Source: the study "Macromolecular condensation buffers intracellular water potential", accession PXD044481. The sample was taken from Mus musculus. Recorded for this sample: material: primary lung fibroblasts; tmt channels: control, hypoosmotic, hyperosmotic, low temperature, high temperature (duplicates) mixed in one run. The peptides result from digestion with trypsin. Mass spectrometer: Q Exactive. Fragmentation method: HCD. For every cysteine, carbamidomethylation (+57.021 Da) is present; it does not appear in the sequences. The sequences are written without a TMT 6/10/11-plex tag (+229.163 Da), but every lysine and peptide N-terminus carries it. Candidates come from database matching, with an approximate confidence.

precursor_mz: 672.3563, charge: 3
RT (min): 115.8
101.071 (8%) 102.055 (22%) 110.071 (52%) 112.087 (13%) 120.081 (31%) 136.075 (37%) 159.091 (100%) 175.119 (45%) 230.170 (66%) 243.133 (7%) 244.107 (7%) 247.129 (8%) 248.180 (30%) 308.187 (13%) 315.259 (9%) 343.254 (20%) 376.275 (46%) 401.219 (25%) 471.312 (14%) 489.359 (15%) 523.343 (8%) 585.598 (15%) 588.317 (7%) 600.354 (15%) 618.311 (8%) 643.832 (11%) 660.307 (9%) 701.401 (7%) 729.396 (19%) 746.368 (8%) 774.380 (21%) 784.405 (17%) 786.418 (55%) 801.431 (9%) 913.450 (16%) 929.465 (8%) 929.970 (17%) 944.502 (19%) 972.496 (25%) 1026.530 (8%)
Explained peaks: {"175.119": "y1 +R", "308.187": "y5^2", "801.431": "y7 +GE", "401.219": "y7^2", "643.832": "y11^2", "343.254": "b1 +L", "471.312": "b2 +Q", "600.354": "b3 +E", "729.396": "b4 +E", "786.418": "b5 +G", "972.496": "b6 +W", "243.133": "y4-17^2", "784.405": "y7-17", "913.450": "y8-17", "1026.530": "y9-17", "315.259": "a1", "701.401": "a4", "944.502": "a6", "244.107": "GW internal", "101.071": "imm(Q)", "102.055": "imm(E)", "112.087": "imm(R-17)", "159.091": "imm(W)", "230.170": "whole tag"}
Leading candidate: LQEEGWLEGELNGRR
Confidence: 99%
Mods: only the fixed ones | Explained intensity: 63% | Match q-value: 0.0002 | Protein: CD2-associated protein (Cd2ap, Q9JLQ0) | Location: 32-46 | Species: Mus musculus | Neutral mass: 2014.047 Da | Residues the ladder does not order: L7-E8, G9-E10, L11-R14